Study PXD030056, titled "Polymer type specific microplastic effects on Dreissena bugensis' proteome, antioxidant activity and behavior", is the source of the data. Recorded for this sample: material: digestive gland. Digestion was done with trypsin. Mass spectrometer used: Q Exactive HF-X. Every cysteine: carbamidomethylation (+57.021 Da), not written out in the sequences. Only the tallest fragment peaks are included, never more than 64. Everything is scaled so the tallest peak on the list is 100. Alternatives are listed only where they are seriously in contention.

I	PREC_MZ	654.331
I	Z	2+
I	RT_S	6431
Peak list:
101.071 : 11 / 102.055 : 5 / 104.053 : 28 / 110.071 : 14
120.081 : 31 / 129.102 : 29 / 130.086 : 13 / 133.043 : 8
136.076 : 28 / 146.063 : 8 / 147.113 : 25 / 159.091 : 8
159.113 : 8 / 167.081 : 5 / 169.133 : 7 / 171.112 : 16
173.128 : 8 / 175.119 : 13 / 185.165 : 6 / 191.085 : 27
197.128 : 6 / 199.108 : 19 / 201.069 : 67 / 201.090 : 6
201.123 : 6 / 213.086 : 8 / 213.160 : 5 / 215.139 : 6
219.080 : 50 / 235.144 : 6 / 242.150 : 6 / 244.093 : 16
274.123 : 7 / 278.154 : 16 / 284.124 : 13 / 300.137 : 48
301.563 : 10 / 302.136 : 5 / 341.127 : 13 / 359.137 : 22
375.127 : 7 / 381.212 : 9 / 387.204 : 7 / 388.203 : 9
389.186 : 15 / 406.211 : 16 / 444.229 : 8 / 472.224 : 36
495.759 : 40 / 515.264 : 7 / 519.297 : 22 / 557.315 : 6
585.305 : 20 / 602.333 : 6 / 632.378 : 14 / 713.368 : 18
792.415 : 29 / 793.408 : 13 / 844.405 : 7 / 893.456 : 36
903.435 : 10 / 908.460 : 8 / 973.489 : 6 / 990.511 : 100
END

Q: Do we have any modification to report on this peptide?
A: Negative.

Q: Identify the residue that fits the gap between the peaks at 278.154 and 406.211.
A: Subtraction gives 128.057, which matches the residue mass of glutamine (Q) (128.059).

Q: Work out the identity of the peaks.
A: y8 = 990.511; b2-18 = 201.069; b2 = 219.080; b3-18 = 300.137; y8^2 = 495.759; internal PTCL = 472.224; y7 = 893.456; y1-18 = 129.102; y6 = 792.415; immonium M = 104.053; a2 = 191.085; y1 = 147.113; y4 = 519.297; internal PTC = 359.137; internal PTCLL = 585.305; internal PT = 199.108; internal PTCLLQ = 713.368; y3 = 406.211; y2 = 278.154; internal PT-28 = 171.112; y3-17 = 389.186; y5 = 632.378; internal PTC-18 = 341.127; y1-17 = 130.086; immonium Q = 101.071; y3-18 = 388.203; immonium C(cam) = 133.043; internal CL = 274.123; internal CLL = 387.204; internal CLLQ = 515.264; internal VP-28 = 169.133; y8-17 = 973.489; internal LQ = 242.150; internal VP = 197.128

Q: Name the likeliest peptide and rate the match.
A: MSVPTCLLQMK, probability 99%

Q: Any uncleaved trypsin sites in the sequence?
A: None.

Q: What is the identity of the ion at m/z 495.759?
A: m/z 495.759 is identified as y8^2, representing the last 8 residues (PTCLLQMK), charge 2+.

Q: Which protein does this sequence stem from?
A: COMM domain-containing protein (DPMN_012794, A0A9D4N7P6, Dreissena polymorpha), residues 141 to 151.

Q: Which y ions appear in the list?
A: y1, y2, y3, y4, y5, y6, y7 and y8.